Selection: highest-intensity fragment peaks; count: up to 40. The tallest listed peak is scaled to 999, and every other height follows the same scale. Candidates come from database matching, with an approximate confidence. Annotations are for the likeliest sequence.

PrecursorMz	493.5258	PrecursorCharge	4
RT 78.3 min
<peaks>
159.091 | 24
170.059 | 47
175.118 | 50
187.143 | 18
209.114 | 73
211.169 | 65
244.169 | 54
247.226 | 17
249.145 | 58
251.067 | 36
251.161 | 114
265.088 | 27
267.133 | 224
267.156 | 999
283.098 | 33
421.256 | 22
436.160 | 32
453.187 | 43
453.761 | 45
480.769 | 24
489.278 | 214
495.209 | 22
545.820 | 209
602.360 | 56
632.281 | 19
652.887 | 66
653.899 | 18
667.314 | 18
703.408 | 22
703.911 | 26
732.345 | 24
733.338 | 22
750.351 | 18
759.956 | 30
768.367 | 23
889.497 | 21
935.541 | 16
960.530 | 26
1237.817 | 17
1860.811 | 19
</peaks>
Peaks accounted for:
mz,ion
175.118,y1 +R
421.256,y3 +FV
453.761,y7++
489.278,y8++ +A
545.820,y9++ +I
602.360,y10++ +L
652.887,y11++ +T
703.408,y12++ +T
759.956,y13++ +I
453.187,b3 +WEH
667.314,b5 +IT
768.367,b6 +T
889.497,y7-NH3
960.530,y8-NH3
480.769,y8-NH3++
750.351,b6-H2O
159.091,immonium W
703.911,y12++ M+1
What it could be:
* WEHITTLIASLREFVR (0.99)
Calculated mass: 1970.0738 Da | Intensity explained: 32% | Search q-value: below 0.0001 | From protein: mitogen-activated protein kinase kinase kinase (MAP3K5, A0A8C0M897) | Position in protein: 1076-1091 | Protein's organism: Canis lupus | Order taken from the database: W1-H3, S10-E13, F14-V15

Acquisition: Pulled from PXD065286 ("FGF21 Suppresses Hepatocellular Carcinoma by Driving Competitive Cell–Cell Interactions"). The sample material stems from Canis lupus familiaris. Sample details: strain: MDCK; material: cells; genotype: FLAG-tagged ASK1 stable expression with tetracycline-inducible Scrib shRNA; extract: biotin switch, anti-FLAG immunoprecipitation of ASK1, trypsin digest. The sample was digested using trypsin. What were the spectra measured on? Q Exactive.